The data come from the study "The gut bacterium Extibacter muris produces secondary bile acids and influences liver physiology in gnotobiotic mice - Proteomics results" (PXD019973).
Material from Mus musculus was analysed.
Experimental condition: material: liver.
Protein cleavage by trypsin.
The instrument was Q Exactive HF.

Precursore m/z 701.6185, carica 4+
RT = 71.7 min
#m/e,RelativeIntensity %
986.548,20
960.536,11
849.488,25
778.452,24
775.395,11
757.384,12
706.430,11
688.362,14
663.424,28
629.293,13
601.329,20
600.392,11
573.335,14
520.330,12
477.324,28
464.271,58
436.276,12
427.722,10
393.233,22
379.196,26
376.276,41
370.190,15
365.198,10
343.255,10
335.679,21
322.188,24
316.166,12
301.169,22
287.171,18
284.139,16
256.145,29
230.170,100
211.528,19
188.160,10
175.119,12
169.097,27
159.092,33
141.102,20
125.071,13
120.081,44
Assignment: [+229.1629]-YAHSSPWPAFTETIHADSVTK[+229.1629] - 0.99
Modified residues: a TMT 6/10/11-plex tag on the N-terminus and a TMT 6/10/11-plex tag on K21
Formula: C123[13C]8H193N29[15N]2O37
Share of listed intensity explained: 81%
Bond coverage: 11 of 20
Source protein: Methionine-R-sulfoxide reductase B1 (Msrb1, B2RUH3)
Protein positions: 37-57
Precursor neutral mass: 2802.445 Da
Matched peaks:
tag ion 230.170
b2 464.271
F immonium 120.081
y1 376.276
W immonium 159.092
internal PW-CO 256.145
y4 663.424
y2 477.324
internal PA 169.097
b5-H2O^2 379.196
y6 849.488
internal IHA 322.188
y5 778.452
b1 393.233
b3^2 301.169
b4-H2O^2 335.679
y7 986.548
b3 601.329
internal PA-CO 141.102
internal PW 284.139
b4 688.362
a3 573.335
a2 436.276
internal PAF 316.166
b5-H2O 757.384
b5 775.395
b6-H2O^2 427.722